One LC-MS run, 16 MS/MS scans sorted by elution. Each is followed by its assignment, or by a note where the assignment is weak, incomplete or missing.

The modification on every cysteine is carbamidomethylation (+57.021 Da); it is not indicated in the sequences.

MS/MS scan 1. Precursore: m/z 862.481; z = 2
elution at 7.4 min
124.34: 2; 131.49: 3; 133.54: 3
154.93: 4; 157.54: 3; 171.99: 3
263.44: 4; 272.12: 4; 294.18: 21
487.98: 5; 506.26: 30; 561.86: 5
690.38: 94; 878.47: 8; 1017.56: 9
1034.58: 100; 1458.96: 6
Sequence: no peptide assigned

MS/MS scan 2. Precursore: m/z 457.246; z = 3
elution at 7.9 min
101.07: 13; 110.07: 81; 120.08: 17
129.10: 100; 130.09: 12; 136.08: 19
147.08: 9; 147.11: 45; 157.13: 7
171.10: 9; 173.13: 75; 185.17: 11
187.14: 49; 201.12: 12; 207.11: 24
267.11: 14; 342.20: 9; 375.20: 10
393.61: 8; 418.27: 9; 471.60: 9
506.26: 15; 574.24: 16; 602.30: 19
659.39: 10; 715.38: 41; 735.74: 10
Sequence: no confident match

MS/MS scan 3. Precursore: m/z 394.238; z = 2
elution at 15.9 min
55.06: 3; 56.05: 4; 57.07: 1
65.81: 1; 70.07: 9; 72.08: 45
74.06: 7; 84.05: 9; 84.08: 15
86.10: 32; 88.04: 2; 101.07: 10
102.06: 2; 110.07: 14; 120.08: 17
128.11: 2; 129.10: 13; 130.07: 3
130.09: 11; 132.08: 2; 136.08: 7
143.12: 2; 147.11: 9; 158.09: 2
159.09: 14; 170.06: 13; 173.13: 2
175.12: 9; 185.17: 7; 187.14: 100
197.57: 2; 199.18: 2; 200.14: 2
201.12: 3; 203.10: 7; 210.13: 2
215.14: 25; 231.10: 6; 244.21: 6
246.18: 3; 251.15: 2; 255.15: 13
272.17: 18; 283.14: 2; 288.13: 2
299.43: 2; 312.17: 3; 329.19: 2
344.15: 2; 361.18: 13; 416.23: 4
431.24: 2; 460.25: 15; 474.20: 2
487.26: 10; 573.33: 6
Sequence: unidentified

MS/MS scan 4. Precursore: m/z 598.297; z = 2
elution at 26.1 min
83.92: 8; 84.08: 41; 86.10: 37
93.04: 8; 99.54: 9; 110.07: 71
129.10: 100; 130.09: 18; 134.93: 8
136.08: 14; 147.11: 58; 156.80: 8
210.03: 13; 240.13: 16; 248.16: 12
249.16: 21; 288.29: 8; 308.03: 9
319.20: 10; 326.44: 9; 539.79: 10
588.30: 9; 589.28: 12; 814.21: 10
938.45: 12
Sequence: no peptide assigned

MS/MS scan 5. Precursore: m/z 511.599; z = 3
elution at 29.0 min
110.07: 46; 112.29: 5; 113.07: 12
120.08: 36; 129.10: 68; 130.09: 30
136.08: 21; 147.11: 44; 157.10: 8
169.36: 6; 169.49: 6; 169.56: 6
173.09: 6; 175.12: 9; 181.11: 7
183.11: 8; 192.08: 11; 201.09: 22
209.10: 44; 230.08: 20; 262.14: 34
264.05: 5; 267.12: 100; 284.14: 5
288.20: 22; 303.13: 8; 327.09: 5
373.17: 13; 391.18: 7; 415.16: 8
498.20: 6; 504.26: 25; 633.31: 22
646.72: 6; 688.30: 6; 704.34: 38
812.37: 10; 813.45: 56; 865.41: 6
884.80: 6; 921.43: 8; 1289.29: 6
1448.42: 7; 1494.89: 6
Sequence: unidentified

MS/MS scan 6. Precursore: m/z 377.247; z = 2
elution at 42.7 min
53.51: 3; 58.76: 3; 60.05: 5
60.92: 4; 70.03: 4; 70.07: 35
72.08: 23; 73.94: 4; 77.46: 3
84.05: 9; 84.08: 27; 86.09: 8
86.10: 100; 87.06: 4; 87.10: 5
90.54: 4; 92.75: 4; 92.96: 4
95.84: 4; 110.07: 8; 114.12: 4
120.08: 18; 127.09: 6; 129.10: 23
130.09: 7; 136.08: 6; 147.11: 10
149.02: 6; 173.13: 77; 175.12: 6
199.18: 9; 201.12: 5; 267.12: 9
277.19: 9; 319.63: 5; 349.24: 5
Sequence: not identified

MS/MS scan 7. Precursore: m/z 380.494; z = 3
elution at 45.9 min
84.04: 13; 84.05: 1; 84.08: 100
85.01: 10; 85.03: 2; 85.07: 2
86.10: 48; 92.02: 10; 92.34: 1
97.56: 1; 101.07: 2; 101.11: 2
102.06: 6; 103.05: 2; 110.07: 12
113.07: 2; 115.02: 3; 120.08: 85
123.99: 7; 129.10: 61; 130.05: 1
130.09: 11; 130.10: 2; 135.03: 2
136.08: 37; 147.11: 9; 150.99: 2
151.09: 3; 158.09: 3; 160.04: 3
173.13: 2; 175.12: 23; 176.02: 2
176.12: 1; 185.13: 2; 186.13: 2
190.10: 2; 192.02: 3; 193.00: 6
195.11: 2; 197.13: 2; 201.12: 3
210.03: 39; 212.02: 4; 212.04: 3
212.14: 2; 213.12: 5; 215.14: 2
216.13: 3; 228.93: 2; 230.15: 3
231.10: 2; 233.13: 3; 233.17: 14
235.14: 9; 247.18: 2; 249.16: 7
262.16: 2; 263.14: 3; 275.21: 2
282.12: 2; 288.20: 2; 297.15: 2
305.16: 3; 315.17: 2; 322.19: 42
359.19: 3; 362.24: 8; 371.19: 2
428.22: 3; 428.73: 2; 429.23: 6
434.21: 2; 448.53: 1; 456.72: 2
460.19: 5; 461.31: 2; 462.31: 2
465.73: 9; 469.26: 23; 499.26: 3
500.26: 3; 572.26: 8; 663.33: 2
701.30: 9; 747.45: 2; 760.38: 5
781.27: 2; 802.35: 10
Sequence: no confident match

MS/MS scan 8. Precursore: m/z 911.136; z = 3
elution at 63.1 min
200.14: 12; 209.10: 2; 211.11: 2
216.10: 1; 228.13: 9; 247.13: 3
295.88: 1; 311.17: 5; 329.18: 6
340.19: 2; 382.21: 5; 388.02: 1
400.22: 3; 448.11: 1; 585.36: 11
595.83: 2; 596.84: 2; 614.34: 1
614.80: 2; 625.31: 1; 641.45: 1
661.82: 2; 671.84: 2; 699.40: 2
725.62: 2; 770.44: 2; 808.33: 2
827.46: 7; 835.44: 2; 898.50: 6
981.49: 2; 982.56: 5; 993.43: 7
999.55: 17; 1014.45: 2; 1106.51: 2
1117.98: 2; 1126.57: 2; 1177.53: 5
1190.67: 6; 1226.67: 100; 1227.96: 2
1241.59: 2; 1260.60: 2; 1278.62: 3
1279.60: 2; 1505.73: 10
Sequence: no confident match

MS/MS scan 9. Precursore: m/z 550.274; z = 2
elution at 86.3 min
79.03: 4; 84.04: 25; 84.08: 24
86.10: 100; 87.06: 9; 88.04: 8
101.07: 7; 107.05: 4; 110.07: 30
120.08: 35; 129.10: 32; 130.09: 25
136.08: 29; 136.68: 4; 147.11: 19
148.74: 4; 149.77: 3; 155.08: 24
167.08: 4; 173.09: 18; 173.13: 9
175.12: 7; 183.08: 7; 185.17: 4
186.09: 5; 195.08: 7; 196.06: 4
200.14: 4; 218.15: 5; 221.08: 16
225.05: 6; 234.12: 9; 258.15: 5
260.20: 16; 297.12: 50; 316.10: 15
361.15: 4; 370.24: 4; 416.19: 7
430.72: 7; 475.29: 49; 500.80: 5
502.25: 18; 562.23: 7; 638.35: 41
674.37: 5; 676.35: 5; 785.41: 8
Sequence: EANFYSQLK
Probability: 90%
Mods: none
Explained intensity: 68%
Order not shown by the fragments: E1-N3, S6-Q7
Matched peaks: 147.11 [y1] | 260.20 [y2] | 475.29 [y4] | 638.35 [y5] | 785.41 [y6] | 129.10 [y1-H2O] | 130.09 [y1-NH3] | 370.24 [y3-H2O] | 183.08 [b2-H2O] | 297.12 [b3-H2O] | 173.09 [a2] | 186.09 [internal-AN] | 84.04 [Imm-E-H2O] | 84.08 [Imm-K-NH3] | 86.10 [Imm-L/I] | 87.06 [Imm-N] | 101.07 [Imm-Q] | 120.08 [Imm-F] | 136.08 [Imm-Y]

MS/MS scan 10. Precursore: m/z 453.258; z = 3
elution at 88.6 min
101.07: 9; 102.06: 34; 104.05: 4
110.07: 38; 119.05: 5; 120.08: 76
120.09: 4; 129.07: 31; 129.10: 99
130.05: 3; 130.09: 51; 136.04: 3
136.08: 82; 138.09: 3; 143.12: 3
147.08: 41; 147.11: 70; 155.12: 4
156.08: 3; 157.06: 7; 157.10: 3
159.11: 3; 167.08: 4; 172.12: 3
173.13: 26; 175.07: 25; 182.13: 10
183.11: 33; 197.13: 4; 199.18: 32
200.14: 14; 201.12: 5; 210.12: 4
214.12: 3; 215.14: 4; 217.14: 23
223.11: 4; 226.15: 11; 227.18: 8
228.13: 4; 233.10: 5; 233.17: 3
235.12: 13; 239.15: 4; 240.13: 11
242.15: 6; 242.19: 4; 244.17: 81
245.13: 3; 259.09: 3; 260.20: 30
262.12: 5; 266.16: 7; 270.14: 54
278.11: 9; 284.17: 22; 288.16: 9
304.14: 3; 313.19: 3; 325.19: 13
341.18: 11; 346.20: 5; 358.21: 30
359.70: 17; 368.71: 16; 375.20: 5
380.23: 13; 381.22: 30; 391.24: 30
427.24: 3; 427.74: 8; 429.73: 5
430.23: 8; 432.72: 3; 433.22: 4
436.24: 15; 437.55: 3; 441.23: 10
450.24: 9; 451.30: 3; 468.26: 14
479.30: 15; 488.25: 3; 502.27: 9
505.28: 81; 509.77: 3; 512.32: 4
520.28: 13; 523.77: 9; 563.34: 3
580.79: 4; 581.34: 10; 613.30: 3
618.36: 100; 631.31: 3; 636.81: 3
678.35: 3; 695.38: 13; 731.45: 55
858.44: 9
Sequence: unknown
Seems to contain ions of: QVLGVYNISPHK/3 at m/z 452.25, with 147.11 [y1] | 228.13 [b2] | 284.17 [y2] | 381.22 [y3] | 468.26 [y4] | 581.34 [y5] | 695.38 [y6] | 858.44 [y7]

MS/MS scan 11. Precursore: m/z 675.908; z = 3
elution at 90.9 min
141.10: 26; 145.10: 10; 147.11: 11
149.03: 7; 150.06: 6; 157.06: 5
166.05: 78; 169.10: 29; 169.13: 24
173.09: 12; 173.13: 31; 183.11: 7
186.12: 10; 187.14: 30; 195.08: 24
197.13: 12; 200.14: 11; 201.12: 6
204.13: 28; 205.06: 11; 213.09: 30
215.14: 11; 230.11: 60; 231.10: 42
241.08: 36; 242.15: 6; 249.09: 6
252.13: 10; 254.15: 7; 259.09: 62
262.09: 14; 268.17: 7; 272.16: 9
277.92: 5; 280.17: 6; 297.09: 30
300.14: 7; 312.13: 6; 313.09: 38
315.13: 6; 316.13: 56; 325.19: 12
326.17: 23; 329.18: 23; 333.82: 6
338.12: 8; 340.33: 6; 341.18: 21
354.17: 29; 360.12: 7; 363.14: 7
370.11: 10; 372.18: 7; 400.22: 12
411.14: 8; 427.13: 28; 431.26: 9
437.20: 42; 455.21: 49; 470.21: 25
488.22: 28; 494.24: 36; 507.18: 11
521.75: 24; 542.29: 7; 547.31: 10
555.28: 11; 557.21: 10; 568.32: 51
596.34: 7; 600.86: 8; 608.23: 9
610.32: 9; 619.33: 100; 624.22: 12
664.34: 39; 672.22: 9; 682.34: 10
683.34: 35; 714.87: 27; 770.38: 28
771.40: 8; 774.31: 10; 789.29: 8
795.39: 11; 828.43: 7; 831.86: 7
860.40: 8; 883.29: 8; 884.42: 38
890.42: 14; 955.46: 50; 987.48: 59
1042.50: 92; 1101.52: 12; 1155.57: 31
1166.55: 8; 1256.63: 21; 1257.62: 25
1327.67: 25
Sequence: no reliable match
Seems to contain ions of: EEITQVATISANSDHNIGK/3 at m/z 676.34, with 147.11 [y1] | 204.13 [y2] | 259.09 [b2] | 372.18 [b3] | 431.26 [y4] | 683.34 [y6] | 770.38 [y7] | 884.42 [y8] | 955.46 [y9] | 1042.50 [y10] | 1155.57 [y11] | 1327.67 [y13]

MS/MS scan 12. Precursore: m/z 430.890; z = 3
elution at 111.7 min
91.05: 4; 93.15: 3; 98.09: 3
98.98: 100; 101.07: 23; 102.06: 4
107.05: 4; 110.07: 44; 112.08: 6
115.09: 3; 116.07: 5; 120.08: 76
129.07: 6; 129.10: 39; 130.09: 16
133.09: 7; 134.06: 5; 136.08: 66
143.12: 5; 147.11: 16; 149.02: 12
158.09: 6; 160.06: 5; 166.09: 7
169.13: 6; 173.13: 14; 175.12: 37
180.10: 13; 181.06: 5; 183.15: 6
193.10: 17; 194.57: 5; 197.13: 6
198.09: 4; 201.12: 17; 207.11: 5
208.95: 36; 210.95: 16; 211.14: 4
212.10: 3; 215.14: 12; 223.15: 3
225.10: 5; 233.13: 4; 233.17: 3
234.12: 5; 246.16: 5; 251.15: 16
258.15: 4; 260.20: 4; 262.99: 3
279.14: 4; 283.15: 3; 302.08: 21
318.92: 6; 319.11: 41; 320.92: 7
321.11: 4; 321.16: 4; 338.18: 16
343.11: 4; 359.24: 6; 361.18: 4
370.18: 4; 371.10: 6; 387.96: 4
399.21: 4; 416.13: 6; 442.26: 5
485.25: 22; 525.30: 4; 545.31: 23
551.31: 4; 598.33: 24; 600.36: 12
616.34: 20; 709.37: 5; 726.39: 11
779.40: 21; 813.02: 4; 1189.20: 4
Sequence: unassigned

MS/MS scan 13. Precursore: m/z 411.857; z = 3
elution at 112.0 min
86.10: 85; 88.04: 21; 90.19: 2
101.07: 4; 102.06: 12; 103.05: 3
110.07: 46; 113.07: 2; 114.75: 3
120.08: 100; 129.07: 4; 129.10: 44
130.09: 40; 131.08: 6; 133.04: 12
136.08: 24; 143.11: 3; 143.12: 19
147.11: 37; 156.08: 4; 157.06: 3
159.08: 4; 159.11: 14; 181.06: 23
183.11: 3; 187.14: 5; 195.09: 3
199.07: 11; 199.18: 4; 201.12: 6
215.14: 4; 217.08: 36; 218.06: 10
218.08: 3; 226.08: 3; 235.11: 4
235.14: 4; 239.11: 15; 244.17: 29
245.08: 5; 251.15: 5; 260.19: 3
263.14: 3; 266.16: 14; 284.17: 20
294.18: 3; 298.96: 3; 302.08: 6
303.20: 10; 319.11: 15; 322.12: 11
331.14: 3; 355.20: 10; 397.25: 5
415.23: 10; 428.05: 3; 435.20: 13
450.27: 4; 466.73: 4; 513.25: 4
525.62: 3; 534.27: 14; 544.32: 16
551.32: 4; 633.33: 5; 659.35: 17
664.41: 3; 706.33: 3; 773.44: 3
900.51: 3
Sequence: DECGLDFIHK
Probability: 98%
Mods: only the fixed ones
Explained intensity: 62%
Order not shown by the fragments: D1-E2, G4-L5
Matched peaks: 147.11 [y1] | 284.17 [y2] | 397.25 [y3] | 544.32 [y4] | 659.35 [y5] | 415.23 [y7^2+] | 245.08 [b2] | 129.10 [y1-H2O] | 130.09 [y1-NH3] | 266.16 [y2-H2O] | 88.04 [a1] | 217.08 [a2] | 218.06 [internal-CG] | 251.15 [internal-IH] | 331.14 [internal-CGL] | 513.25 [internal-DFIH] | 86.10 [Imm-L/I] | 102.06 [Imm-E] | 110.07 [Imm-H] | 120.08 [Imm-F] | 133.04 [Imm-C(cam)]

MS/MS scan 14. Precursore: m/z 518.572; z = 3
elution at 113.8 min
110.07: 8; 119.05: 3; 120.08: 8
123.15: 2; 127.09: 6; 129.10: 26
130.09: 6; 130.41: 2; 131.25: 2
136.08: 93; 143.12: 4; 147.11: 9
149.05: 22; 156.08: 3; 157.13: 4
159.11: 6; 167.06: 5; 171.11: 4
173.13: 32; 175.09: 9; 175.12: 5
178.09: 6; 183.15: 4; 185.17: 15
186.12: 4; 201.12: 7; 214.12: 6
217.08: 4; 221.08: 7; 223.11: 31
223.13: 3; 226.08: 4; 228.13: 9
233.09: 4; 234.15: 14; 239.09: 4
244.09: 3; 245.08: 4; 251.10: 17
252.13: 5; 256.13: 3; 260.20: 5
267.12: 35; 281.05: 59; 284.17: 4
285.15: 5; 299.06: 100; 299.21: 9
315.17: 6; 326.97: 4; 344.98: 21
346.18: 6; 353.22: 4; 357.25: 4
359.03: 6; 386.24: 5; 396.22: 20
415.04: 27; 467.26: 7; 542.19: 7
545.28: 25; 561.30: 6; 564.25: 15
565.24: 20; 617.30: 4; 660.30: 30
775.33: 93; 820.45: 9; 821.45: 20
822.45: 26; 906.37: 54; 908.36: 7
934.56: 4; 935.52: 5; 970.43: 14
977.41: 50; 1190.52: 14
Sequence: unknown

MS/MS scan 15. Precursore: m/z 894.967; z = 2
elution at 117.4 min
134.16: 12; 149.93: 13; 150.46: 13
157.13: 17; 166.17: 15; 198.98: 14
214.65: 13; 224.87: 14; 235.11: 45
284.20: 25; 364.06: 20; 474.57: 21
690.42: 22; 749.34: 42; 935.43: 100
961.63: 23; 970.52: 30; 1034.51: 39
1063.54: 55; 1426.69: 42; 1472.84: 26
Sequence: AIVVADSVVSVGNQM[Oxidation]QR
Probability: 90%
Mods: oxidation on M15
Explained intensity: 37%
Species: Helicobacter pylori
Order not shown by the fragments: A1-V3, V4-V8, S10-V11, G12-R17
Matched peaks: 749.34 [y6] | 935.43 [y8] | 1034.51 [y9] | 284.20 [b3] | 157.13 [a2]

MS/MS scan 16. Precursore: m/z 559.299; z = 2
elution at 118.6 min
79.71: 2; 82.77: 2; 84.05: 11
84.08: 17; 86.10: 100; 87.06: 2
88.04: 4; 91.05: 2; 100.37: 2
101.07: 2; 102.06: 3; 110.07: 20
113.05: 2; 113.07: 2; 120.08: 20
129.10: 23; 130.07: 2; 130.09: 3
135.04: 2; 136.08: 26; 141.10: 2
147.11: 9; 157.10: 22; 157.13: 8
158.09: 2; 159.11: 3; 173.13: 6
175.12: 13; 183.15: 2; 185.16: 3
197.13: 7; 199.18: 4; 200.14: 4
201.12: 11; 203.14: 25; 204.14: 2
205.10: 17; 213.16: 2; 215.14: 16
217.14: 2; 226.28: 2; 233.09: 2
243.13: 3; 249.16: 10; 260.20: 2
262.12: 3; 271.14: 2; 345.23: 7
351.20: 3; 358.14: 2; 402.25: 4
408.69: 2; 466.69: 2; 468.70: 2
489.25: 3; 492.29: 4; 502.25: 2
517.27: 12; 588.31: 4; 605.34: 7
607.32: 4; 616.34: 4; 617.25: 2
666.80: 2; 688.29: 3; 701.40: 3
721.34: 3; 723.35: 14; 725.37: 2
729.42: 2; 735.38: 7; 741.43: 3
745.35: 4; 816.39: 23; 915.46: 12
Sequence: none found

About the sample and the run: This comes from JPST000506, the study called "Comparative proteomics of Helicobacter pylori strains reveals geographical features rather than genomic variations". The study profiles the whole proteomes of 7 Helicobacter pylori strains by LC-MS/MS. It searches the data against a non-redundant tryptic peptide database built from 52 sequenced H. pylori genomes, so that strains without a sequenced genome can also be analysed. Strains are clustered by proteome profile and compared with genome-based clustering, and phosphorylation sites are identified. Sample details: organism: Helicobacter pylori. The peptides result from digestion with trypsin.